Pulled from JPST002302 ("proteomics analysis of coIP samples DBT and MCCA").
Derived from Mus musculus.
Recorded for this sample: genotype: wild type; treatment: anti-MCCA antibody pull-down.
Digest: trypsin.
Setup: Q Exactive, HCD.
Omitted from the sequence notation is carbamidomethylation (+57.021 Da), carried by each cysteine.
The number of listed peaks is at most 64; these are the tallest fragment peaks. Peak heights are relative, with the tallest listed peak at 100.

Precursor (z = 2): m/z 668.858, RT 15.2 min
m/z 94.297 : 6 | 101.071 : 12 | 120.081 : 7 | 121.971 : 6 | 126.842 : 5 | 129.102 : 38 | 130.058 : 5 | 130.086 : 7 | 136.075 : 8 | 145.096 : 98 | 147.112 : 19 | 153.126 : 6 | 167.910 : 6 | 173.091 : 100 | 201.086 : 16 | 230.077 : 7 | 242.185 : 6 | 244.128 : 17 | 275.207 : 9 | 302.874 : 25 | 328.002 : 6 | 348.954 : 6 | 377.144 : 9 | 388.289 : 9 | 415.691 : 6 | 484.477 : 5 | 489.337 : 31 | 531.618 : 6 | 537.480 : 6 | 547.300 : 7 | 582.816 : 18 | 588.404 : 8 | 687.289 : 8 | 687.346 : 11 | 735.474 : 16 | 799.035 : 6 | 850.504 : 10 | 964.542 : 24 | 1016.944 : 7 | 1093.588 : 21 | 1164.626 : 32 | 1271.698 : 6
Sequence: TAAENDFVTLKK
Confidence in the match: 0.99
PTMs: none
Molecular formula: C59H97N15O20
Matched intensity: 77%
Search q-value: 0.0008
Protein match: Keratin, type II cytoskeletal 2 epidermal (KRT2, P35908)
Neutral mass: 1335.701 Da
Stretches of unproven order: T1-A2
Annotation: {"y1": 147.112, "y2": 275.207, "y3": 388.289, "y4": 489.337, "y5": 588.404, "y6": 735.474, "y7": 850.504, "y8": 964.542, "y9": 1093.588, "y9++": 547.300, "y10": 1164.626, "y10++": 582.816, "b2": 173.091, "b3": 244.128, "y1-H2O": 129.102, "y1-NH3": 130.086, "a2": 145.096, "int. AE": 201.086, "int. ND": 230.077, "int. LK": 242.185, "int. NDF": 377.144, "immonium F": 120.081}